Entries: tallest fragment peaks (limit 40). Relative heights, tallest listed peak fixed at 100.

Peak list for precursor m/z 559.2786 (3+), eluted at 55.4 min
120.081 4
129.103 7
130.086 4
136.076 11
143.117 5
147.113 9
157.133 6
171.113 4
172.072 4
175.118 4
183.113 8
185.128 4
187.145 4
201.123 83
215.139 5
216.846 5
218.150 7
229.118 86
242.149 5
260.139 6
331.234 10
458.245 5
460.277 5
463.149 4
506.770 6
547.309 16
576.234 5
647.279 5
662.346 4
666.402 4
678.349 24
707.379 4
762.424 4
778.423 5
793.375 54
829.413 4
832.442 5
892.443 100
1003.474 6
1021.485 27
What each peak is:
mz,ion
120.081,imm. F
136.076,imm. Y
172.072,b2
175.118,y1
260.139,y4-H2O 2+
458.245,y8 2+
506.770,y9 2+
662.346,y12-H2O 2+
707.379,y6
778.423,y7
Best hit: NGYELSPHAAVNFTR
Reliability: highly likely
Molecular formula: C74H110N22O23
Mass error: +1.5 ppm
Explained intensity: 9%
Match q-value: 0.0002
Stretches of unproven order: N1-G2, Y3-S6, A10-T14

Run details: Enzymatic digestion was performed using trypsin. Fragmentation by HCD; spectra measured on Q Exactive HF-X.